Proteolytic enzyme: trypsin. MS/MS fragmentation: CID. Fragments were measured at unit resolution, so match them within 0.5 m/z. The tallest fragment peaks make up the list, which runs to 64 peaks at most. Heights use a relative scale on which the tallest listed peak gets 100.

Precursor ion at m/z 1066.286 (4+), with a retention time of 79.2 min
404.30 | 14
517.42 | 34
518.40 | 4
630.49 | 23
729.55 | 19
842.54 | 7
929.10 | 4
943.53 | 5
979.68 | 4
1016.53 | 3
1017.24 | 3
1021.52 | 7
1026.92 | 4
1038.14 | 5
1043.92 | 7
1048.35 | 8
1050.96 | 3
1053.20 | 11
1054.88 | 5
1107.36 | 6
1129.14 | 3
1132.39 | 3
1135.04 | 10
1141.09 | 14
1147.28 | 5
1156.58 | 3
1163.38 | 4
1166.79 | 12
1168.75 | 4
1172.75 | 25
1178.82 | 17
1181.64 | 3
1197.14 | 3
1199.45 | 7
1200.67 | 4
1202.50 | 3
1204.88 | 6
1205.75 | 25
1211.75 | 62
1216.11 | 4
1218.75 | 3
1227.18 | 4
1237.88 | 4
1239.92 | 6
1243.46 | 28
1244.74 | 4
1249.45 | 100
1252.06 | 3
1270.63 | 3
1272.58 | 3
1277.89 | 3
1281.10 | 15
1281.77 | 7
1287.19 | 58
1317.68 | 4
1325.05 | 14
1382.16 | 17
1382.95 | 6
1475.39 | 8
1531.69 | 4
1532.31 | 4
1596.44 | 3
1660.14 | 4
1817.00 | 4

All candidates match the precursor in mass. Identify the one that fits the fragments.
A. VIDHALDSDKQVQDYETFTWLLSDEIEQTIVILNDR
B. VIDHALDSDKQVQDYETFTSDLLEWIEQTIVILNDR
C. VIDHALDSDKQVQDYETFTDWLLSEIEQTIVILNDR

VIDHALDSDKQVQDYETFTSDLLEWIEQTIVILNDR, choice B. Totals of matched b and y ions: 25 for A, 28 for B and 25 for C.

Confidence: 99%
Matched peaks:
b32+++: 1249.45
b31+++: 1211.75
b33+++: 1287.19
y4: 517.42
y5: 630.49
y6: 729.55
b30+++: 1178.82
b24++: 1382.16
b34+++: 1325.05
b29+++: 1141.09
y3: 404.30
b18++: 1053.20
b25++: 1475.39
y7: 842.54
b20++: 1147.28
y8: 943.53
b23++: 1317.68
b16++: 929.10
b31++: 1817.00
b17++: 979.68
b27++: 1596.44